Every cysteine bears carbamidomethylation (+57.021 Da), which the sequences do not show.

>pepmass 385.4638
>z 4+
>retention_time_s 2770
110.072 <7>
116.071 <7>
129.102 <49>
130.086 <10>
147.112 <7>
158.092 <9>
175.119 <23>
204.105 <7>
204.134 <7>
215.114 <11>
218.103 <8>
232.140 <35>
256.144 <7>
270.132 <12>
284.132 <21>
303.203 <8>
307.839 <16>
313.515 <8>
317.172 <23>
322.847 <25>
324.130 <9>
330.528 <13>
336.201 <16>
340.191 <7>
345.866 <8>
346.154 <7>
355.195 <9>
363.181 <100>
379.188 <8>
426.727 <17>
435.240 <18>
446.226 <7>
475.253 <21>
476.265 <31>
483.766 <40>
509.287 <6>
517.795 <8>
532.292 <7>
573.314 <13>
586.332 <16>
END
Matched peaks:
175.119,y1 +R
232.140,y2 +G
363.181,y3 +M
476.265,y4 +L
573.314,y5 +P
129.102,b2^2 +KK
435.240,b7^2
483.766,b8^2 +P
322.847,b8^3
532.292,b9^2 +P
355.195,b9^3
158.092,y1-17
215.114,y2-17
346.154,y3-17
426.727,b7-17^2
475.253,b8-17^2
Ranking: {"KKEEEKPPPLMGR": "confident, 99%"}
Mods: none
Monoisotopic mass: 1537.8286 Da
Precursor error: -1.7 ppm
Taxon: Nematostella vectensis
Stretches of unproven order: E3-P7

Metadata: Sample origin: Nematostella vectensis. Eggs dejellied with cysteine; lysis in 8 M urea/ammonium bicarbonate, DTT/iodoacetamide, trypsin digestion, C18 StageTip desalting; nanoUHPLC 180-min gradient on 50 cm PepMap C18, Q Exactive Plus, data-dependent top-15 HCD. Digestion of the proteins employed trypsin. Spectra were acquired by HCD fragmentation.